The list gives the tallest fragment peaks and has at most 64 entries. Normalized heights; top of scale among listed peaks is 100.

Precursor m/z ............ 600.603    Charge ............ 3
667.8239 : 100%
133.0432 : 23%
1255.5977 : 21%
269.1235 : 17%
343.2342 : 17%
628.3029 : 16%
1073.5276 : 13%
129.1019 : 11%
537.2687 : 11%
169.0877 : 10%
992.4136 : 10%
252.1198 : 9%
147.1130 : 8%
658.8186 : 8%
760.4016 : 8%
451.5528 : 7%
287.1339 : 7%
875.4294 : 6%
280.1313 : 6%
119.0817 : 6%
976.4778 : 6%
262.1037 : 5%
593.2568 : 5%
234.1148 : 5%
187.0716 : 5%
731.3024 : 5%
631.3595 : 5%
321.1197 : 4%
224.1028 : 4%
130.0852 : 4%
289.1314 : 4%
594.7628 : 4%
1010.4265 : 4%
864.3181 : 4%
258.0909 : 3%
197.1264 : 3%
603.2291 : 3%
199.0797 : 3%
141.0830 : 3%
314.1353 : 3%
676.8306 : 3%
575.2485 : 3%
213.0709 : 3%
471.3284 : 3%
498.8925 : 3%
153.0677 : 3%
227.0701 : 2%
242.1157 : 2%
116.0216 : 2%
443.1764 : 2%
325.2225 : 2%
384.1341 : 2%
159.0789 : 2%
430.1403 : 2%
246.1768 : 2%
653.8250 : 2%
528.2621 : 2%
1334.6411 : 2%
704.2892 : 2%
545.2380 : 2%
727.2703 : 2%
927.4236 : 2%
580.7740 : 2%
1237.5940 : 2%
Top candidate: EGTC[Carbamidomethyl]PE[Dehydrated]APTDEC[Carbamidomethyl]KPVK
ID confidence: 0.90
Runners-up: -
Theoretical neutral mass: 1798.7866 Da
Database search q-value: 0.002
Protein: Serotransferrin (TF, P02787)
Location: 347-362
Measured neutral mass: 1798.787 Da
Fragment assignments: 129.10 is y1-H2O; 130.09 is y1-NH3; 133.04 is imm. C(cam); 147.11 is y1; 159.08 is a2; 187.07 is b2; 197.13 is internal PV; 258.09 is internal C[Carbamidomethyl]P; 280.13 is internal PE[Dehydrated]A; 289.13 is internal C[Carbamidomethyl]K; 314.14 is internal PTD; 325.22 is y3-H2O; 343.23 is y3; 430.14 is b4-H2O; 443.18 is internal PTDE; 471.33 is y4; 528.26 is y9-H2O++; 537.27 is y9++; 593.26 is internal PE[Dehydrated]APTD; 628.30 is y11++; 631.36 is y5; 667.82 is y12-H2O++; 676.83 is y12++; 727.27 is b7; 731.30 is internal PTDEC[Carbamidomethyl]K; 760.40 is y6; 875.43 is y7; 976.48 is y8; 1073.53 is y9; 1237.59 is y11-H2O; 1255.60 is y11; 1334.64 is y12-H2O

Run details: organism=Homo sapiens. Conditions of this sample: material: amniotic fluid. Enzymatic digestion was performed using trypsin. Data acquired on Orbitrap Exploris 480.